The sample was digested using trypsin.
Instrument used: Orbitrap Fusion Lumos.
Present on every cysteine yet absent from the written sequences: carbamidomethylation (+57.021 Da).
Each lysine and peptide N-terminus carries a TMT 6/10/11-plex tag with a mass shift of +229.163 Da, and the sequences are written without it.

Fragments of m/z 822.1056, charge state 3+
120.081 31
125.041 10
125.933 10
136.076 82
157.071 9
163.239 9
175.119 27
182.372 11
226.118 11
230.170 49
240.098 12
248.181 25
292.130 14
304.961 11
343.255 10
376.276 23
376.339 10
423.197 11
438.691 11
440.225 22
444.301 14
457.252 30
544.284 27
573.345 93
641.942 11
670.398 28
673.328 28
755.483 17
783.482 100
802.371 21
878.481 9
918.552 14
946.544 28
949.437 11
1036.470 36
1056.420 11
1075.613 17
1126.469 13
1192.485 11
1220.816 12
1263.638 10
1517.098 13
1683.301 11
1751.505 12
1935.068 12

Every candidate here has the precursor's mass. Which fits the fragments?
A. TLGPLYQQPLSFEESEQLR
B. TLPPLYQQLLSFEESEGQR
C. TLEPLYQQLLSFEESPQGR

C, i.e. TLEPLYQQLLSFEESPQGR. Matching the b and y ions to the spectrum gives 2 for A, 2 for B and 12 for C.

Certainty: high, 98%
Fragment assignments: immonium F at 120.081, immonium Y at 136.076, y1 at 175.119, PQ internal at 226.118, intact tag at 230.170, YQ internal at 292.130, y4-17 at 440.225, b2 at 444.301, y4 at 457.252, y5 at 544.284, b3 at 573.345, b4 at 670.398, y6 at 673.328, a5 at 755.483, b5 at 783.482, y7 at 802.371, a6 at 918.552, b6 at 946.544, y8 at 949.437, y9 at 1036.470